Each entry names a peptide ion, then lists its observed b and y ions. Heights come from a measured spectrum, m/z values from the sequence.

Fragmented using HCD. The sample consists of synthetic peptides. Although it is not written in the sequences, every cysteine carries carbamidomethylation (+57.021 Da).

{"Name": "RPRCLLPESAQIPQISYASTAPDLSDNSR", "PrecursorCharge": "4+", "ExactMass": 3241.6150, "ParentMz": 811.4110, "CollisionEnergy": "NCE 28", "ions": [[175.12, 7.8, "y1"], [376.19, 14.1, "y3"], [452.21, 23.8, "y8^2"], [474.59, 3.3, "b12^3"], [487.73, 4.8, "y9^2"], [491.22, 6.4, "y4"], [506.95, 4.2, "b13^3"], [578.25, 11.5, "y5"], [587.33, 3.7, "b15^3"], [616.34, 11.3, "b16^3"], [654.85, 19.8, "b11^2"], [691.34, 16.5, "y6"], [711.39, 76.1, "b12^2"], [759.91, 3.0, "b13^2"], [806.36, 10.6, "y7"], [823.94, 39.2, "b14^2"], [880.49, 18.1, "b15^2"], [903.42, 100.0, "y8"], [924.00, 24.2, "b16^2"], [974.45, 12.2, "y9"], [1005.53, 13.0, "b17^2"], [1041.05, 10.2, "b18^2"], [1075.50, 17.7, "y10"], [1135.09, 4.0, "b20^2"], [1162.53, 11.7, "y11"], [1170.61, 8.9, "b21^2"], [1233.57, 5.5, "y12"], [1276.65, 4.6, "b23^2"]]}

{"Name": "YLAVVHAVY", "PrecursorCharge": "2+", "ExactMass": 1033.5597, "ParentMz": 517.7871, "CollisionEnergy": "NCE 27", "ions": [[182.08, 38.0, "y1"], [277.15, 93.0, "b2"], [281.15, 4.7, "y2"], [342.20, 5.0, "b6^2"], [348.19, 24.6, "b3"], [352.19, 1.0, "y3"], [377.72, 16.6, "b7^2"], [379.71, 0.6, "y7^2"], [427.25, 2.8, "b8^2"], [436.26, 2.3, "y8^2"], [447.26, 4.3, "b4"], [489.25, 29.0, "y4"], [546.33, 1.0, "b5"], [588.31, 17.6, "y5"], [683.39, 3.0, "b6"], [687.38, 14.2, "y6"], [754.42, 12.1, "b7"], [758.42, 100.0, "y7"], [853.49, 10.7, "b8"], [871.50, 12.3, "y8"]]}

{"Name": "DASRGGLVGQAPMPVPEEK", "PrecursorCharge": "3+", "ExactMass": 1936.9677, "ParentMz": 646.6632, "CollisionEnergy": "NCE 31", "ions": [[147.11, 2.3, "y1"], [187.07, 2.3, "b2"], [276.16, 10.0, "y2"], [329.17, 1.4, "b7^2"], [349.69, 10.7, "y6^2"], [378.70, 12.0, "b8^2"], [405.20, 1.1, "y3"], [407.21, 8.9, "b9^2"], [415.21, 3.8, "y7^2"], [463.74, 19.3, "y8^2"], [471.24, 12.4, "b10^2"], [499.25, 4.2, "y9^2"], [502.25, 96.2, "y4"], [506.76, 21.3, "b11^2"], [544.25, 2.4, "b6"], [555.29, 2.4, "b12^2"], [601.32, 4.0, "y5"], [620.81, 1.1, "b13^2"], [657.33, 36.4, "b7"], [698.37, 100.0, "y6"], [756.40, 45.8, "b8"], [813.42, 22.8, "b9"], [829.41, 10.7, "y7"], [926.47, 88.2, "y8"], [941.48, 30.7, "b10"], [997.50, 9.0, "y9"], [1012.52, 44.7, "b11"], [1240.61, 3.0, "b13"]]}

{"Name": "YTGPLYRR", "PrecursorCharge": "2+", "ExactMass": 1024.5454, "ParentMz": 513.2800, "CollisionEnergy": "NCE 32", "ions": [[175.12, 64.3, "y1"], [265.12, 30.2, "b2"], [331.22, 5.6, "y2"], [352.71, 35.4, "y5^2"], [381.22, 100.0, "y6^2"], [431.75, 77.4, "y7^2"], [494.28, 7.8, "y3"], [532.28, 2.0, "b5"], [607.37, 3.3, "y4"], [695.34, 2.3, "b6"], [704.42, 11.7, "y5"], [761.44, 34.7, "y6"], [851.44, 26.5, "b7"], [862.49, 14.7, "y7"]]}

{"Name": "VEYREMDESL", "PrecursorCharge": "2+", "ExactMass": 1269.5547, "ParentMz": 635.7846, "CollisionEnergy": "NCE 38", "ions": [[132.10, 38.4, "y1"], [219.13, 30.0, "y2"], [229.12, 15.8, "b2"], [392.18, 1.5, "b3"], [548.28, 10.3, "b4"], [677.33, 10.0, "b5"], [808.37, 6.6, "b6"], [879.39, 3.6, "y7"], [923.39, 100.0, "b7"], [1042.45, 16.2, "y8"], [1052.44, 25.4, "b8"], [1139.47, 5.6, "b9"], [1171.49, 6.3, "y9"]]}

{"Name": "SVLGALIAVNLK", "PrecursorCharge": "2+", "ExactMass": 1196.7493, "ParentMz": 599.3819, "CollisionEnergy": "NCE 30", "ions": [[147.11, 5.3, "y1"], [187.11, 65.5, "b2"], [260.20, 5.2, "y2"], [300.19, 10.8, "b3"], [329.22, 2.5, "y6^2"], [357.21, 11.1, "b4"], [374.24, 23.6, "y3"], [385.76, 1.6, "y7^2"], [421.28, 0.5, "y8^2"], [428.25, 9.1, "b5"], [473.31, 23.9, "y4"], [506.33, 4.6, "y10^2"], [541.33, 4.4, "b6"], [544.35, 57.4, "y5"], [654.42, 0.6, "b7"], [657.43, 71.4, "y6"], [770.51, 50.3, "y7"], [841.55, 25.3, "y8"], [898.57, 100.0, "y9"], [1011.66, 63.7, "y10"]]}

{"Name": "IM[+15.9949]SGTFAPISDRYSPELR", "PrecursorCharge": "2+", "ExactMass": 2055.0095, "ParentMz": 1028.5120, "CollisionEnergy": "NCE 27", "ions": [[175.12, 40.7, "y1"], [288.20, 100.0, "y2"], [514.30, 13.5, "y4"], [666.85, 12.7, "y11^2"], [702.37, 7.2, "y12^2"], [724.33, 9.0, "b7"], [854.94, 8.1, "y15^2"], [898.45, 13.3, "y16^2"], [920.49, 54.4, "y7"], [1021.50, 20.0, "b10"], [1035.52, 8.0, "y8"], [1136.53, 15.7, "b11"], [1768.82, 25.1, "b16"], [1881.91, 9.5, "b17"]]}

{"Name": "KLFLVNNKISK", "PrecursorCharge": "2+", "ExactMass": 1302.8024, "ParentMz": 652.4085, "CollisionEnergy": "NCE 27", "ions": [[147.11, 22.9, "y1"], [234.14, 52.1, "y2"], [242.19, 22.8, "b2"], [347.23, 12.3, "y3"], [389.25, 18.9, "b3"], [502.34, 20.4, "b4"], [531.82, 33.5, "y9^2"], [535.84, 12.0, "b9^2"], [579.36, 9.1, "b10^2"], [588.36, 34.6, "y10^2"], [589.37, 8.1, "y5"], [601.41, 20.4, "b5"], [703.41, 42.9, "y6"], [802.48, 52.8, "y7"], [829.49, 21.1, "b7"], [915.56, 47.6, "y8"], [957.59, 19.5, "b8"], [1062.63, 100.0, "y9"], [1070.67, 39.2, "b9"], [1175.71, 47.5, "y10"]]}

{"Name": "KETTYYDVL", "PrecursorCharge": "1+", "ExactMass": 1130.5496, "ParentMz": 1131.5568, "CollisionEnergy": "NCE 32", "ions": [[258.14, 21.4, "b2"], [359.19, 28.6, "b3"], [460.24, 12.4, "b4"], [623.30, 44.0, "b5"], [786.37, 34.4, "b6"], [901.39, 100.0, "b7"], [1000.46, 48.4, "b8"]]}